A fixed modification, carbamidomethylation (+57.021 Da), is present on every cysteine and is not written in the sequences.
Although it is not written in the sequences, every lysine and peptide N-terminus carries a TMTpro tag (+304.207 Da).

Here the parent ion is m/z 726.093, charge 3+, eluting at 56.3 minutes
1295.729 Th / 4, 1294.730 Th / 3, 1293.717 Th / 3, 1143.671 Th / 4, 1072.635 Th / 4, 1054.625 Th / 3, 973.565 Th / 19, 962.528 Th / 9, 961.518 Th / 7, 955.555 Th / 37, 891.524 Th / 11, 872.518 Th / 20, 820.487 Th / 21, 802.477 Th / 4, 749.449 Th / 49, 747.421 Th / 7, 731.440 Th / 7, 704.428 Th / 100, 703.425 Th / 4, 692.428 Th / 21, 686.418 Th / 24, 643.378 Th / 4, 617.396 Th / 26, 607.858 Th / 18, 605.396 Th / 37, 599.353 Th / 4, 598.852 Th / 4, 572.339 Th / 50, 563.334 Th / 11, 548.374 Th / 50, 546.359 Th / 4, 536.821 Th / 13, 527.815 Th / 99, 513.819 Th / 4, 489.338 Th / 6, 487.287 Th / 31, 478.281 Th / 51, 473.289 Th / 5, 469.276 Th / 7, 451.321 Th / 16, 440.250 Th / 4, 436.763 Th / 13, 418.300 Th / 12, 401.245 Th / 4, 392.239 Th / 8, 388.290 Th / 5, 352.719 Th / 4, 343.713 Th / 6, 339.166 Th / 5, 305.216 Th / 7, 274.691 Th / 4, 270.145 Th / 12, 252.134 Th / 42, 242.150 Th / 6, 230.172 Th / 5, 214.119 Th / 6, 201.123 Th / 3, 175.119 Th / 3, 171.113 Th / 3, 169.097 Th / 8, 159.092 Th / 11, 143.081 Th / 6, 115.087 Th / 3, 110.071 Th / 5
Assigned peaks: y1 +K at 451.321, y2 +P at 548.374, y2^2 at 274.691, y3 +G at 605.396, y4 +S at 692.428, y5 +G at 749.449, y6 +A at 820.487, y7 +A at 891.524, b1 +L at 418.300, b2 +A at 489.338, b3 +G at 546.359, b4 +A at 617.396, b5 +S at 704.428, b7 +PA at 872.518, b8 +T at 973.565, b9 +V at 1072.635, b10 +A at 1143.671, y5-H2O at 731.440, y6-H2O at 802.477, b5-H2O at 686.418, b8-H2O at 955.555, b9-H2O at 1054.625, internal AA-CO at 115.087, internal AA at 143.081, internal PA at 169.097, internal VA at 171.113, internal TV at 201.123, internal AAA at 214.119, internal VAA at 242.150, internal PAT-H2O at 252.134, internal PAT at 270.145, internal PATVA at 440.250, tag ion at 305.216
ID: LAGASPATVAAAAAGSGPK
Probability: 99%
Modifications: only the fixed ones
Formula: C83[13C]14H164N22[15N]4O29
Explained intensity: 59%
Bond coverage: 16 of 18
Protein's organism: Homo sapiens
Order not shown by the fragments: P6-A7

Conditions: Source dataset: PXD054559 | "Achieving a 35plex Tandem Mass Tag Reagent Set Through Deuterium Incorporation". Species sampled: Homo sapiens. Sample details: material: cells. Protein cleavage by trypsin. The experiment used HCD for fragmentation.